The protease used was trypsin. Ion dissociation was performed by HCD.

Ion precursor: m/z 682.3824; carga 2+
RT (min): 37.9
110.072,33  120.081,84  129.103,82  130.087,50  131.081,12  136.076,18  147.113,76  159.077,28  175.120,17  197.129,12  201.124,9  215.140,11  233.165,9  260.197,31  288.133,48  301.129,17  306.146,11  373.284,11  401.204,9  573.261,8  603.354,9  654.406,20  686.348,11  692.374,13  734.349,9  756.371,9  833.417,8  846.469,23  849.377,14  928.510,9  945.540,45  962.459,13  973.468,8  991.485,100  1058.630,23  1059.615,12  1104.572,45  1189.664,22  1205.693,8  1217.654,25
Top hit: GTFIVSRDDILK, probability 99%
Modifications: none
Chemical formula: C61H102N16O19
Error: -0.3 ppm
Bond coverage: 7 of 11
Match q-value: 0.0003
Residues the ladder does not order: G1-T2, S6-D9
What each peak is: imm F 120.081, y1-H2O 129.103, y1-NH3 130.087, a2 131.081, y1 147.113, b2 159.077, y2 260.197, b3-H2O 288.133, b3 306.146, y3 373.284, y10^2 603.354, y7 846.469, y8-NH3 928.510, y8 945.540, b9-H2O 973.468, b9 991.485, y9 1058.630, b10 1104.572, a11 1189.664, y10 1205.693, b11 1217.654